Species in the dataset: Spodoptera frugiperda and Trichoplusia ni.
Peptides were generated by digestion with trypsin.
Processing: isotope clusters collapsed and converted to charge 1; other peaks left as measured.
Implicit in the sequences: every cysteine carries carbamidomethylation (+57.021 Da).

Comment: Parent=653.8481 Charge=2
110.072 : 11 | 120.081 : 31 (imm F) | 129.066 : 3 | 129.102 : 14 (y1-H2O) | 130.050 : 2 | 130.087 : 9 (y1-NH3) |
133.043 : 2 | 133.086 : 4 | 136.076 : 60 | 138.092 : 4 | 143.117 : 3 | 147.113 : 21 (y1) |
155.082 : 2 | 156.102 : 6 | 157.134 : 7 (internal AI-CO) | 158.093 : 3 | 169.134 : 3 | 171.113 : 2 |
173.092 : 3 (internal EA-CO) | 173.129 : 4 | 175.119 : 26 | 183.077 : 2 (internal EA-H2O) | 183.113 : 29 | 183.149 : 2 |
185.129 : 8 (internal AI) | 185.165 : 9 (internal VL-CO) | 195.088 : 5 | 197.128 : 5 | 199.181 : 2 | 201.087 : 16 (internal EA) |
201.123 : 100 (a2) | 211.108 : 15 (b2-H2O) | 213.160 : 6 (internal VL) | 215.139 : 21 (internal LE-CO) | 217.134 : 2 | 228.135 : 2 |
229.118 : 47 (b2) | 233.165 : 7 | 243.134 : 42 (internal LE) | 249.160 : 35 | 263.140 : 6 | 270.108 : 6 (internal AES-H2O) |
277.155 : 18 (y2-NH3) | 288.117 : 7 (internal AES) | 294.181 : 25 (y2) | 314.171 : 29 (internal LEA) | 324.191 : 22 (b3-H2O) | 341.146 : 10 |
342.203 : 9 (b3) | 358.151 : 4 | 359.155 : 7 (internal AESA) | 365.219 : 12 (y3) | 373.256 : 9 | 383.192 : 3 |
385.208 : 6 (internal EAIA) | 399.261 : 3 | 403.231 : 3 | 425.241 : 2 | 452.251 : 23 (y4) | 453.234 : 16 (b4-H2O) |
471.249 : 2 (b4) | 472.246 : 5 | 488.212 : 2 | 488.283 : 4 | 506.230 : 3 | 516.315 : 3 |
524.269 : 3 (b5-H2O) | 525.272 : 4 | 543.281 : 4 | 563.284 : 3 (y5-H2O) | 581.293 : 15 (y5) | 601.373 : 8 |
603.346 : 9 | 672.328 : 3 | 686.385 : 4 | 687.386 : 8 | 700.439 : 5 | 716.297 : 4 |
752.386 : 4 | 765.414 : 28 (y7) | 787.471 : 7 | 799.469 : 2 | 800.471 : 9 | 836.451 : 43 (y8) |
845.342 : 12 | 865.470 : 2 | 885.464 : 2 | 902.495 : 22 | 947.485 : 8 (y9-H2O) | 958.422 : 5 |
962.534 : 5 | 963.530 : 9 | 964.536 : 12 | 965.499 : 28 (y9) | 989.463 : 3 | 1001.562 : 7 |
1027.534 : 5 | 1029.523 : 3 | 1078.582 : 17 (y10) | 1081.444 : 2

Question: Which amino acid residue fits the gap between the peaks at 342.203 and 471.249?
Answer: A residue mass of 129.043, that of glutamate (E), matches the observed gap of 129.046.

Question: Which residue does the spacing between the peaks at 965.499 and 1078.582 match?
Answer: The separation is 113.083, consistent with leucine or isoleucine (L/I) at residue mass 113.084.

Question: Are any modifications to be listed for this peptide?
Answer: None.

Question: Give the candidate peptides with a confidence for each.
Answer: EVLEAIAESAFK
How sure: 99%